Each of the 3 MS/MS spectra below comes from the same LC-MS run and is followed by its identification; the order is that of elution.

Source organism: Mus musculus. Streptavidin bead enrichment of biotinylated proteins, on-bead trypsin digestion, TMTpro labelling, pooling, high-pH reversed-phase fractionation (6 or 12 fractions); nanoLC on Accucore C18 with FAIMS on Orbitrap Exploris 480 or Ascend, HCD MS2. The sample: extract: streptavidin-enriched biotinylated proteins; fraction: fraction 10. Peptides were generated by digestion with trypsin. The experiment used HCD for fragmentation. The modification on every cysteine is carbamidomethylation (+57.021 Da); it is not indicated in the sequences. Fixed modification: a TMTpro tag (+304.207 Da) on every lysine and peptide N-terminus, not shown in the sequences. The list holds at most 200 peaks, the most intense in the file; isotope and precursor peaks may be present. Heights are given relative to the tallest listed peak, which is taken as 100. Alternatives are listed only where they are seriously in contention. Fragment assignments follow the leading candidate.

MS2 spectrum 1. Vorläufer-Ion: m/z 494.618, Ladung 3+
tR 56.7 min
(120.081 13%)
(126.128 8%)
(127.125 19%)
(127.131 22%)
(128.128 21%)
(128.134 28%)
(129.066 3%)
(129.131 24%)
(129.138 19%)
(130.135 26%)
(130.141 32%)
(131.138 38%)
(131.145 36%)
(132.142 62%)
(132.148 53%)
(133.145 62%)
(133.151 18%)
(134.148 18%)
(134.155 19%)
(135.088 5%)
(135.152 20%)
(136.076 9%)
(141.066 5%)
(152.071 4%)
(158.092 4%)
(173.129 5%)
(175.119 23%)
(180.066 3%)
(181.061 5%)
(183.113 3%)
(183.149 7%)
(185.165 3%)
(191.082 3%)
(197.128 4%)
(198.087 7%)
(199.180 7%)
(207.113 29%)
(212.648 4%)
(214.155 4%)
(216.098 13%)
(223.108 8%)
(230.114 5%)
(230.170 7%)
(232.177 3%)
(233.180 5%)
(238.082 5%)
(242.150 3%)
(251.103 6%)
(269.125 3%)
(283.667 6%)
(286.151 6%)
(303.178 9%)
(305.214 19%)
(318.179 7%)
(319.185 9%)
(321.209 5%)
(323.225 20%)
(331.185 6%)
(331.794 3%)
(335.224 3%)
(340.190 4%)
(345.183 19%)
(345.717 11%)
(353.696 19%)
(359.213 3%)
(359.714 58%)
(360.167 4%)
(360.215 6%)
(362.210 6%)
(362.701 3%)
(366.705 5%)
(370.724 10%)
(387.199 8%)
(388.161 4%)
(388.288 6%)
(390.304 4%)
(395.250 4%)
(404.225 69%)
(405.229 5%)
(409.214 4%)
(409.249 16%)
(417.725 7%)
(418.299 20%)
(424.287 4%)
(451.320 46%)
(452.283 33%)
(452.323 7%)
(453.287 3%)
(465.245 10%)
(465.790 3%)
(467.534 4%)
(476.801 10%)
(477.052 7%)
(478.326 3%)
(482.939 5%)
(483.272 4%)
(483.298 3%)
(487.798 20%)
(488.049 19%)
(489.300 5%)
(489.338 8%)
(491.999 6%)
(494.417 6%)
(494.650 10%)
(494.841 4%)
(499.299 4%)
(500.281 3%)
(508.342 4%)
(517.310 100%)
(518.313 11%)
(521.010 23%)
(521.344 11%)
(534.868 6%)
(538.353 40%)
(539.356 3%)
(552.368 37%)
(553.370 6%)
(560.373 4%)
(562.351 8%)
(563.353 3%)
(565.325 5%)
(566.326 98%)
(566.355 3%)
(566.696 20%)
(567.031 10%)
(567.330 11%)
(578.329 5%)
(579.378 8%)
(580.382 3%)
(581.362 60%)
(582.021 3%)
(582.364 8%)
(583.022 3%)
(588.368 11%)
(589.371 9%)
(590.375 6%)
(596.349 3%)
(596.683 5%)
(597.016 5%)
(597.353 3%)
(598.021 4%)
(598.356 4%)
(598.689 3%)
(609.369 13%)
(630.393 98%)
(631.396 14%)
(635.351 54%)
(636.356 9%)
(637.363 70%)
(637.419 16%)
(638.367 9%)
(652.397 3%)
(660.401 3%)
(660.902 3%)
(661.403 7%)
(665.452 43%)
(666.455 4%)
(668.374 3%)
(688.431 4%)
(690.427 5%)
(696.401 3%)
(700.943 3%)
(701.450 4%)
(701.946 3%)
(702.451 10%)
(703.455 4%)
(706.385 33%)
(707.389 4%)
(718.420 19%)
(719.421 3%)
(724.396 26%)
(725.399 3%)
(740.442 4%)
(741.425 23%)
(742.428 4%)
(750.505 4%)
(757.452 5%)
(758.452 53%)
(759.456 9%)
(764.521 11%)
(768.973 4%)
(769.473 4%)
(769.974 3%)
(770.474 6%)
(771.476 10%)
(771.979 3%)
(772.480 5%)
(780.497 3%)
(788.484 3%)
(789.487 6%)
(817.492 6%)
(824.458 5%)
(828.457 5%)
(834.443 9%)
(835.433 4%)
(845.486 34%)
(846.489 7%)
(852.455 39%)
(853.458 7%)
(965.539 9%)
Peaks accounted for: y1 +R at 175.119, y2 +Q at 303.178, y3 +T at 404.225, y4 +I at 517.310, y5 +L at 630.393, y6 +Q at 758.452, y7 +S at 845.486, b1 +F at 452.283, b2 +N at 566.326, b3 +A at 637.363, b4 +S at 724.396, b5 +Q at 852.455, b6 +L at 965.539, y1-17 at 158.092, y2-17 at 286.151, y3-17 at 387.199, y4-18 at 499.299, y4-17 at 500.281, y6-18 at 740.442, y6-17 at 741.425, y6-18^2 at 370.724, y7-17 at 828.457, b4-18 at 706.385, b5-18 at 834.443, b5-17 at 835.433, a1 at 424.287, a3 at 609.369, a4 at 696.401, a5 at 824.458, internal SQ-18 at 198.087, internal QL-28 at 214.155, internal SQ at 216.098, internal TQ at 230.114, internal QL at 242.150, imm F at 120.081, whole tag at 305.214, tag reporter at 126.128, tag reporter at 127.125, tag reporter at 127.131, tag reporter at 128.128, tag reporter at 128.134, tag reporter at 129.131, tag reporter at 129.138, tag reporter at 130.135, tag reporter at 130.141, tag reporter at 131.138, tag reporter at 131.145, tag reporter at 132.142, tag reporter at 132.148, tag reporter at 133.145, tag reporter at 133.151, tag reporter at 134.148, tag reporter at 134.155, tag reporter at 135.152, y3 iso1 at 405.229, b1 iso1 at 453.287, y4 iso1 at 518.313, y5 iso1 at 631.396, b3 iso1 at 638.367, b4-18 iso1 at 707.389, b4 iso1 at 725.399, y6-17 iso1 at 742.428, y6 iso1 at 759.456, y7 iso1 at 846.489, b5 iso1 at 853.458
Matches:
#1 FNASQLITQR - 0.99
Matched intensity: 55%; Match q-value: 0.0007; Species: Mus musculus; Observed mass: 1480.832 Da

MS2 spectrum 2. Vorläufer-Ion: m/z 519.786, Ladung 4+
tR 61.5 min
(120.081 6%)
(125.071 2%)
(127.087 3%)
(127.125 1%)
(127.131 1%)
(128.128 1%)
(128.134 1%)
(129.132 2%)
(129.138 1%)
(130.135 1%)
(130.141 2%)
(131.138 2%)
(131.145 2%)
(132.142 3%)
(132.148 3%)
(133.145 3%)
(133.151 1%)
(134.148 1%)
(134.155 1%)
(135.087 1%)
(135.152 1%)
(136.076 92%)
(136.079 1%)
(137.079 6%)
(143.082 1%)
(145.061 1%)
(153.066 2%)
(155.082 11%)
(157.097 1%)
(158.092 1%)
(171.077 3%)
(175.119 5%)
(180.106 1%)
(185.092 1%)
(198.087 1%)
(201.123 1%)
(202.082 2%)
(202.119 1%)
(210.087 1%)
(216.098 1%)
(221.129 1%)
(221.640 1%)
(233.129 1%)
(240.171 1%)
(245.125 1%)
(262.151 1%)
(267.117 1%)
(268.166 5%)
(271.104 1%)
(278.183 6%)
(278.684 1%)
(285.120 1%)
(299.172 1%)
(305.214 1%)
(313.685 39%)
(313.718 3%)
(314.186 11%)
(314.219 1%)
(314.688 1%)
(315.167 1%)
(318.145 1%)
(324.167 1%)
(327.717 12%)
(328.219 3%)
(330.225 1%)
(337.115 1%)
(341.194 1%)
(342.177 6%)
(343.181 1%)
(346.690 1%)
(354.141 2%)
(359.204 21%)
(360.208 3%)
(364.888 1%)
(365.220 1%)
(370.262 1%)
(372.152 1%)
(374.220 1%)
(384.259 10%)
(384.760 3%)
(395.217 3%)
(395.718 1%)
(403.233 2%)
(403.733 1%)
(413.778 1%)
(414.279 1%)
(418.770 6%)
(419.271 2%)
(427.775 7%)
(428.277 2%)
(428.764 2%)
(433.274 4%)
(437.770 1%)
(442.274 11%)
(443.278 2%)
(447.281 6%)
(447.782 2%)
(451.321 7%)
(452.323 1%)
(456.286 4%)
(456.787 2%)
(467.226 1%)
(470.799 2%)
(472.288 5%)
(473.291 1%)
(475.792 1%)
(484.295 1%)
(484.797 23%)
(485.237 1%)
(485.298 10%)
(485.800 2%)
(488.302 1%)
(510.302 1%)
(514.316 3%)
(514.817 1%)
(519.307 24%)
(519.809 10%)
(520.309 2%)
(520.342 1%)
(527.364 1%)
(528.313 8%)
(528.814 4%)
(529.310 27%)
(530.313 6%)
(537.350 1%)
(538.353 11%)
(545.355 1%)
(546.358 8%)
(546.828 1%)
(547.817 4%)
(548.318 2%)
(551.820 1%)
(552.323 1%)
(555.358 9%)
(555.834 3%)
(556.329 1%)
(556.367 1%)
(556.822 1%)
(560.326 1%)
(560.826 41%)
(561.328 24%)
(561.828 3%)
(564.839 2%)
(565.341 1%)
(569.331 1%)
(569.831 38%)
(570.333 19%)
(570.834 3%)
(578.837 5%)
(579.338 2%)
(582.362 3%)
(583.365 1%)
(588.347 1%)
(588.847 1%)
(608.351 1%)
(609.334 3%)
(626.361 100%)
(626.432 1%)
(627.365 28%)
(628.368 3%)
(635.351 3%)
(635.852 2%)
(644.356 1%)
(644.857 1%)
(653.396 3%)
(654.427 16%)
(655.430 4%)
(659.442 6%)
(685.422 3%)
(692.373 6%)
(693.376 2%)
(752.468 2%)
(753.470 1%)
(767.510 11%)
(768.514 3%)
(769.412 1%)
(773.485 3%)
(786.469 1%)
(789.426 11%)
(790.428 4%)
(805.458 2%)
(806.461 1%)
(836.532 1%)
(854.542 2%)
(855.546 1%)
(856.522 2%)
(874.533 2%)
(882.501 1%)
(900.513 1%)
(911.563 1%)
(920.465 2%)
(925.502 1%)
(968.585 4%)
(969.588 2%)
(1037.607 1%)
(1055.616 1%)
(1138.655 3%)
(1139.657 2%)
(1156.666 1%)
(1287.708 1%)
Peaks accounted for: y1 +R at 175.119, y2 +S at 262.151, y3 +P at 359.204, y3^2 at 180.106, y4 +L at 472.288, y5 +G at 529.310, y6 +P at 626.361, y6^2 at 313.685, y7 +Y at 789.426, y7^2 at 395.217, y8 +M at 920.465, b1 +H at 442.274, b1^2 at 221.640, b2 +I at 555.358, b2^2 at 278.183, b3 +V at 654.427, b3^2 at 327.717, b4 +L at 767.510, b4^2 at 384.259, b5 +S at 854.542, b5^2 at 427.775, b6 +G at 911.563, b6^2 at 456.286, b7 +G at 968.585, b7^2 at 484.797, b8 +S at 1055.616, b8^2 at 528.313, b9 +T at 1156.666, b9^2 at 578.837, b10 +M at 1287.708, b10^2 at 644.356, y1-17 at 158.092, y2-17 at 245.125, y3-18 at 341.194, y3-17 at 342.177, y6-18 at 608.351, y6-17 at 609.334, b2-18 at 537.350, b5-18 at 836.532, b5-18^2 at 418.770, b6-18^2 at 447.281, b7-18^2 at 475.792, b8-18 at 1037.607, b9-18 at 1138.655, b9-18^2 at 569.831, b10-18^2 at 635.351, a1 at 414.279, a2 at 527.364, a3 at 626.432, internal PG-28 at 127.087, internal SG at 145.061, internal PG at 155.082, internal PS-28 at 157.097, internal PS at 185.092, internal LS at 201.123, internal SGG at 202.082, internal PGL at 268.166, internal LSGG at 315.167, internal YPG at 318.145, internal PGLP at 365.220, imm Y at 136.076, whole tag at 305.214, tag reporter at 127.125, tag reporter at 127.131, tag reporter at 128.128, tag reporter at 128.134, tag reporter at 129.132, tag reporter at 129.138, tag reporter at 130.135, tag reporter at 130.141, tag reporter at 131.138, tag reporter at 131.145, tag reporter at 132.142, tag reporter at 132.148, tag reporter at 133.145, tag reporter at 133.151, tag reporter at 134.148, tag reporter at 134.155, tag reporter at 135.152, imm Y iso1 at 137.079, b2^2 iso1 at 278.684, y6^2 iso1 at 314.186, y6^2 iso2 at 314.688, b3^2 iso1 at 328.219, y3-17 iso1 at 343.181, y3 iso1 at 360.208, b4^2 iso1 at 384.760, y7^2 iso1 at 395.718, b5-18^2 iso1 at 419.271, b5^2 iso1 at 428.277, b1 iso1 at 443.278, b6-18^2 iso1 at 447.782, b6^2 iso1 at 456.787, y4 iso1 at 473.291, b7^2 iso1 at 485.298, b7^2 iso2 at 485.800, b8^2 iso1 at 528.814, y5 iso1 at 530.313, b9-18^2 iso1 at 570.333, b9-18^2 iso2 at 570.834, b9^2 iso1 at 579.338, y6 iso1 at 627.365, y6 iso2 at 628.368, b10-18^2 iso1 at 635.852, b10^2 iso1 at 644.857, b3 iso1 at 655.430, b4 iso1 at 768.514, y7 iso1 at 790.428, b5 iso1 at 855.546, b7 iso1 at 969.588, b9-18 iso1 at 1139.657
Matches:
#1 HIVLSGGSTMYPGLPSR - 0.99
Matched intensity: 73%; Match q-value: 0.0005; Species: Mus musculus; Observed mass: 2075.115 Da

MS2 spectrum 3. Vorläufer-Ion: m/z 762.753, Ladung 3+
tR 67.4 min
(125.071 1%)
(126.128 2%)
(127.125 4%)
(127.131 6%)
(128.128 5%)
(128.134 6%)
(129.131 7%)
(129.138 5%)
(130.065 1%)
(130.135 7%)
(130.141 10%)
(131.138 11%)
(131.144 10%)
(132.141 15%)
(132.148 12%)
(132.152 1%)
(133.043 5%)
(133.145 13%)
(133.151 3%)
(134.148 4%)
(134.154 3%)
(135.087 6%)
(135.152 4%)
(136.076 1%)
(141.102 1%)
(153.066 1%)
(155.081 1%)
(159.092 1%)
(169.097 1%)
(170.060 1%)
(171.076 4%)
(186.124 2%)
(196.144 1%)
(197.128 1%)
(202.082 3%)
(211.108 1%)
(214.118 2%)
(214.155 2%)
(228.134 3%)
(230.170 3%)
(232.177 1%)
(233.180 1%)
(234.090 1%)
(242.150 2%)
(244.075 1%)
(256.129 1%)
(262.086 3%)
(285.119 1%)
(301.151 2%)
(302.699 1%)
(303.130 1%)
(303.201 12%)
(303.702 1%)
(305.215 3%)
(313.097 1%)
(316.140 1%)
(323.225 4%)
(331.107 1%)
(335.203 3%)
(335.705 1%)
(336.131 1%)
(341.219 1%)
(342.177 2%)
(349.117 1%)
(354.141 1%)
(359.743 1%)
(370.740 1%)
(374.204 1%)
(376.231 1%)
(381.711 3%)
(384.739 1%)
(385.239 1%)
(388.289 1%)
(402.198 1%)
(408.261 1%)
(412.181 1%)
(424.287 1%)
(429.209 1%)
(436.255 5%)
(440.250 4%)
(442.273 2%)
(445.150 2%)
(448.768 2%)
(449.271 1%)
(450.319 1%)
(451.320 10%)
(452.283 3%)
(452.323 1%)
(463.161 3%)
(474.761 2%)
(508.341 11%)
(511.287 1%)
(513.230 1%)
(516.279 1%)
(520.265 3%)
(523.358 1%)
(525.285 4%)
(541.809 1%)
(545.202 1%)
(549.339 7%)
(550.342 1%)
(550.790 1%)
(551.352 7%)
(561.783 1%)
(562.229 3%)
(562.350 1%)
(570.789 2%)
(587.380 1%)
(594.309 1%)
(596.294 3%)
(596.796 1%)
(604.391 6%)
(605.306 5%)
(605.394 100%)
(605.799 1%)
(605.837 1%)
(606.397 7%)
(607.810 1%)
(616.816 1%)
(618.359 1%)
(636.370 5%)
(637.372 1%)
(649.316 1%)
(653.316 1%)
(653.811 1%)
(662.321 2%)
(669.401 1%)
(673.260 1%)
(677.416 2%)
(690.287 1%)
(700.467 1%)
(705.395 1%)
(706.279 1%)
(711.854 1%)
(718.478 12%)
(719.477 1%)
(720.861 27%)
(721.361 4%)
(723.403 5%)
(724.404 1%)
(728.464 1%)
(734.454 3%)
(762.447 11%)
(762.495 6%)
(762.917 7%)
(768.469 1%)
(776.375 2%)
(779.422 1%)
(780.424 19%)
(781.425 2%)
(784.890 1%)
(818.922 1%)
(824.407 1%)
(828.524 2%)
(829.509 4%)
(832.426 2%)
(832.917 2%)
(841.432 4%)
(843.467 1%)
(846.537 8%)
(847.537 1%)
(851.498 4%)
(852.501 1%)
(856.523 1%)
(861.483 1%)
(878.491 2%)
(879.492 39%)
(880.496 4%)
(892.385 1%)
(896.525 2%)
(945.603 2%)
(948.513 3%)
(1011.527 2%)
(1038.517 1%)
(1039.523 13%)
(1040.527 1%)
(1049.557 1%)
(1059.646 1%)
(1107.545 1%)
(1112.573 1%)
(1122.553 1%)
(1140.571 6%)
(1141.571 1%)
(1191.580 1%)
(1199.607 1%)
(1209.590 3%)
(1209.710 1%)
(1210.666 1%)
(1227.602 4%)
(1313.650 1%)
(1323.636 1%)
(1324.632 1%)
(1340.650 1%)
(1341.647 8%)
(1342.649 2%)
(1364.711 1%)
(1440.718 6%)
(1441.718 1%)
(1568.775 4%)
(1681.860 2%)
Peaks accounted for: y1 +K at 451.320, y2 +G at 508.341, y3 +P at 605.394, y3^2 at 303.201, y4 +L at 718.478, y4^2 at 359.743, y5 +Q at 846.537, y6 +V at 945.603, y7 +N at 1059.646, b1 +M at 436.255, b2 +L at 549.339, b3 +S at 636.370, b4 +S at 723.403, b5 +G at 780.424, b6 +V at 879.492, b7 +C at 1039.523, b8 +T at 1140.571, b9 +S at 1227.602, b10 +N at 1341.647, b11 +V at 1440.718, b12 +Q at 1568.775, b13 +L at 1681.860, y3-18 at 587.380, y4-18 at 700.467, y5-17 at 829.509, b3-18 at 618.359, b4-18 at 705.395, b6-18 at 861.483, b8-18 at 1122.553, b9-18 at 1209.590, b10-18 at 1323.636, a1 at 408.261, a6 at 851.498, a7 at 1011.527, a8 at 1112.573, a9 at 1199.607, a10 at 1313.650, internal PG at 155.081, internal NV-28 at 186.124, internal SN at 202.082, internal NV at 214.118, internal QL-28 at 214.155, internal VQ at 228.134, internal CT-28 at 234.090, internal QL at 242.150, internal CT-18 at 244.075, internal CT at 262.086, internal TSN-18 at 285.119, internal SNV at 301.151, internal TSN at 303.130, internal CTS-18 at 331.107, internal VQL at 341.219, internal NVQ at 342.177, internal CTS at 349.117, internal TSNV at 402.198, internal SNVQ at 429.209, internal CTSN at 463.161, imm C(cam) at 133.043, whole tag at 305.215, tag reporter at 126.128, tag reporter at 127.125, tag reporter at 127.131, tag reporter at 128.128, tag reporter at 128.134, tag reporter at 129.131, tag reporter at 129.138, tag reporter at 130.135, tag reporter at 130.141, tag reporter at 131.138, tag reporter at 131.144, tag reporter at 132.141, tag reporter at 132.148, tag reporter at 132.152, tag reporter at 133.145, tag reporter at 133.151, tag reporter at 134.148, tag reporter at 134.154, tag reporter at 135.152, y3^2 iso1 at 303.702, y1 iso1 at 452.323, b2 iso1 at 550.342, y3 iso1 at 606.397, b3 iso1 at 637.372, y4 iso1 at 719.477, b4 iso1 at 724.404, b5 iso1 at 781.425, y5 iso1 at 847.537, a6 iso1 at 852.501, b6 iso1 at 880.496, b7 iso1 at 1040.527, b8 iso1 at 1141.571, b10-18 iso1 at 1324.632, b10 iso1 at 1342.649, b11 iso1 at 1441.718
Matches:
#1 MLSSGVCTSNVQLPGK - 0.99
Matched intensity: 71%; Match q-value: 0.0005; Species: Mus musculus; Observed mass: 2285.237 Da